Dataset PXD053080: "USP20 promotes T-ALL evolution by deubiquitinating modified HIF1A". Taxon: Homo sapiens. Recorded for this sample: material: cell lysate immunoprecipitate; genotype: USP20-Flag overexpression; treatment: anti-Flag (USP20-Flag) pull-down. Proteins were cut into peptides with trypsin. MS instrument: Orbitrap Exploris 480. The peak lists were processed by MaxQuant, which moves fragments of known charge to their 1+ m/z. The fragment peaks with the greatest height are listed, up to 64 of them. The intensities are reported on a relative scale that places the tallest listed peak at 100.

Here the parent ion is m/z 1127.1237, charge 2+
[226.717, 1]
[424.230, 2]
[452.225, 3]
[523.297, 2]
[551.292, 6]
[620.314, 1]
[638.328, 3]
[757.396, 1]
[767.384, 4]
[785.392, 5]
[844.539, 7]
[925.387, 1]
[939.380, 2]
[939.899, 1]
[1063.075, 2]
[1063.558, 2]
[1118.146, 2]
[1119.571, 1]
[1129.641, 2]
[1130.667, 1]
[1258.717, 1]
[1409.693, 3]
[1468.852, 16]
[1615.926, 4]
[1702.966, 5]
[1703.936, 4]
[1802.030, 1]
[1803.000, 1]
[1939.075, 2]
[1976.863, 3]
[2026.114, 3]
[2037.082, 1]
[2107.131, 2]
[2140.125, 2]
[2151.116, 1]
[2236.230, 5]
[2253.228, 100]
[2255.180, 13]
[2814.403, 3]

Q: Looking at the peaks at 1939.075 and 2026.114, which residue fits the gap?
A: gap=87.039; residue=serine (S); residue mass=87.032

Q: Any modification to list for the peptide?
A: No modification to report.

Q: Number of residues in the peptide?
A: 20 residues long.

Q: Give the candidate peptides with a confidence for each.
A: INSHVSFPLEGLDLRPFLAK 0.99

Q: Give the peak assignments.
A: [(424.23, "a4+"), (452.23, "b4+"), (523.30, "a5+"), (551.29, "b5+"), (620.31, "b6-H2O+"), (638.33, "b6+"), (757.40, "a7+"), (767.38, "b7-H2O+"), (785.39, "b7+"), (844.54, "y7+"), (1258.72, "y11+"), (1409.69, "b13+"), (1468.85, "y13+"), (1615.93, "y14+"), (1702.97, "y15+"), (1802.03, "y16+"), (1939.08, "y17+"), (2026.11, "y18+"), (2107.13, "b19+"), (2140.13, "y19+"), (2253.23, "prec+")]